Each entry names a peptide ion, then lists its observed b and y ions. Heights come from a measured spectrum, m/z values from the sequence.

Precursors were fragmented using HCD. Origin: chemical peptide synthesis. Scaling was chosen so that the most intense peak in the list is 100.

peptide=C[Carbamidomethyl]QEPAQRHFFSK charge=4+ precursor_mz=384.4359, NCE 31
-----
m/z 147.113 (I 61.0) y1
m/z 234.145 (I 96.0) y2
m/z 264.644 (I 13.0) y4++
m/z 289.096 (I 43.0) b2
m/z 333.174 (I 6.0) y5++
m/z 336.487 (I 2.0) b8+++
m/z 340.851 (I 5.0) y8+++
m/z 373.202 (I 100.0) y9+++
m/z 381.213 (I 64.0) y3
m/z 411.224 (I 21.0) y6++
m/z 418.139 (I 48.0) b3
m/z 435.698 (I 2.0) b7++
m/z 475.254 (I 42.0) y7++
m/z 504.227 (I 16.0) b8++
m/z 510.772 (I 75.0) y8++
m/z 515.192 (I 6.0) b4
m/z 528.282 (I 30.0) y4
m/z 559.299 (I 77.0) y9++
m/z 586.229 (I 2.0) b5
m/z 665.341 (I 7.0) y5
m/z 870.389 (I 5.0) b7
m/z 949.500 (I 4.0) y7
m/z 1020.537 (I 5.0) y8
-----

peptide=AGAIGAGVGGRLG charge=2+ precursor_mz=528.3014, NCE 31
-----
m/z 129.066 (I 4.0) b2
m/z 189.123 (I 1.0) y2
m/z 200.103 (I 31.0) b3
m/z 313.187 (I 10.0) b4
m/z 370.208 (I 5.0) b5
m/z 402.246 (I 5.0) y4
m/z 428.754 (I 7.0) y10++
m/z 434.243 (I 1.0) b11++
m/z 441.246 (I 4.0) b6
m/z 459.267 (I 34.0) y5
m/z 464.272 (I 1.0) y11++
m/z 498.267 (I 2.0) b7
m/z 558.336 (I 10.0) y6
m/z 597.336 (I 2.0) b8
m/z 615.357 (I 45.0) y7
m/z 686.394 (I 23.0) y8
m/z 743.416 (I 100.0) y9
m/z 856.500 (I 6.0) y10
-----

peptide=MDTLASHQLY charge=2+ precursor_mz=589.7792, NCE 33
-----
m/z 182.081 (I 59.0) y1
m/z 247.075 (I 100.0) b2
m/z 295.165 (I 9.0) y2
m/z 348.122 (I 56.0) b3
m/z 423.224 (I 8.0) y3
m/z 442.700 (I 6.0) b8++
m/z 560.283 (I 28.0) y4
m/z 647.315 (I 27.0) y5
m/z 718.352 (I 54.0) y6
m/z 756.334 (I 9.0) b7
m/z 831.436 (I 24.0) y7
m/z 884.393 (I 37.0) b8
m/z 932.484 (I 27.0) y8
m/z 997.477 (I 13.0) b9
m/z 1047.510 (I 21.0) y9
-----

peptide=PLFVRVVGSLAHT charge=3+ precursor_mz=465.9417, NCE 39
-----
m/z 120.066 (I 6.1) y1
m/z 211.144 (I 42.4) b2
m/z 257.124 (I 100.0) y2
m/z 307.195 (I 13.6) b5++
m/z 328.162 (I 13.6) y3
m/z 356.729 (I 3.0) b6++
m/z 358.213 (I 7.6) b3
m/z 406.263 (I 4.5) b7++
m/z 434.774 (I 4.5) b8++
m/z 441.246 (I 3.0) y4
m/z 457.281 (I 4.5) b4
m/z 478.290 (I 7.6) b9++
m/z 519.806 (I 6.1) y10++
m/z 585.299 (I 6.1) y6
m/z 593.341 (I 9.1) y11++
m/z 613.382 (I 9.1) b5
m/z 649.883 (I 4.5) y12++
m/z 712.450 (I 6.1) b6
m/z 868.540 (I 6.1) b8
m/z 939.537 (I 3.0) y9
m/z 955.572 (I 31.8) b9
m/z 1068.656 (I 6.1) b10
-----

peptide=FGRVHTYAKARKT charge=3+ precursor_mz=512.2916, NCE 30
-----
m/z 299.166 (I 40.0) b5++
m/z 337.719 (I 20.0) y6++
m/z 349.690 (I 80.0) b6++
m/z 419.251 (I 30.0) y7++
m/z 431.222 (I 30.0) b7++
m/z 466.741 (I 40.0) b8++
m/z 469.775 (I 70.0) y8++
m/z 475.299 (I 50.0) y4
m/z 597.326 (I 60.0) b5
m/z 603.394 (I 60.0) y5
m/z 674.431 (I 100.0) y6
m/z 694.399 (I 10.0) y12++
m/z 698.373 (I 10.0) b6
m/z 837.494 (I 40.0) y7
m/z 938.542 (I 10.0) y8
-----

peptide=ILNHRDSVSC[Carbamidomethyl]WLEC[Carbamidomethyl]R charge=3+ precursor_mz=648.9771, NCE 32
-----
m/z 175.119 (I 16.0) y1
m/z 227.175 (I 18.0) b2
m/z 335.150 (I 39.0) y2
m/z 341.218 (I 2.0) b3
m/z 375.206 (I 2.0) b6++
m/z 418.722 (I 15.0) b7++
m/z 462.197 (I 5.0) y6++
m/z 464.192 (I 33.0) y3
m/z 468.257 (I 5.0) b8++
m/z 511.773 (I 9.0) b9++
m/z 577.276 (I 52.0) y4
m/z 591.788 (I 10.0) b10++
m/z 684.828 (I 6.0) b11++
m/z 734.327 (I 12.0) y11++
m/z 763.356 (I 49.0) y5
m/z 802.856 (I 27.0) y12++
m/z 836.437 (I 7.0) b7
m/z 859.878 (I 100.0) y13++
m/z 916.420 (I 47.0) y14++
m/z 923.386 (I 20.0) y6
m/z 935.506 (I 8.0) b8
m/z 1010.418 (I 27.0) y7
m/z 1022.538 (I 3.0) b9
m/z 1109.487 (I 4.0) y8
m/z 1182.568 (I 6.0) b10
m/z 1196.519 (I 6.0) y9
m/z 1311.546 (I 5.0) y10
-----

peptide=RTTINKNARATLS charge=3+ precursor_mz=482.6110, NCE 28
-----
m/z 106.050 (I 74.5) y1
m/z 219.134 (I 19.6) y2
m/z 258.156 (I 2.0) b2
m/z 293.669 (I 2.0) b5++
m/z 357.716 (I 7.8) b6++
m/z 359.204 (I 33.3) b3
m/z 366.704 (I 3.9) y7++
m/z 414.738 (I 21.6) b7++
m/z 430.751 (I 25.5) y8++
m/z 450.257 (I 5.9) b8++
m/z 472.288 (I 72.6) b4
m/z 487.773 (I 13.7) y9++
m/z 528.307 (I 9.8) b9++
m/z 547.320 (I 9.8) y5
m/z 563.826 (I 7.8) b10++
m/z 586.331 (I 49.0) b5
m/z 614.349 (I 78.4) b11++
m/z 618.357 (I 39.2) y6
m/z 670.891 (I 100.0) b12++
m/z 714.426 (I 15.7) b6
m/z 732.400 (I 64.7) y7
m/z 860.495 (I 7.8) y8
m/z 974.538 (I 3.9) y9
-----

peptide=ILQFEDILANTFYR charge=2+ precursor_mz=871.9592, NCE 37
-----
m/z 175.119 (I 31.0) y1
m/z 227.175 (I 40.0) b2
m/z 338.182 (I 14.0) y2
m/z 355.234 (I 32.0) b3
m/z 485.251 (I 14.0) y3
m/z 502.302 (I 3.0) b4
m/z 586.298 (I 18.0) y4
m/z 631.345 (I 1.0) b5
m/z 700.341 (I 34.0) y5
m/z 746.372 (I 5.0) b6
m/z 771.378 (I 84.0) y6
m/z 859.456 (I 1.0) b7
m/z 884.462 (I 100.0) y7
m/z 997.547 (I 68.0) y8
m/z 1112.573 (I 63.0) y9
m/z 1241.616 (I 61.0) y10
m/z 1388.684 (I 72.0) y11
m/z 1516.743 (I 11.0) y12
m/z 1629.827 (I 2.0) y13
-----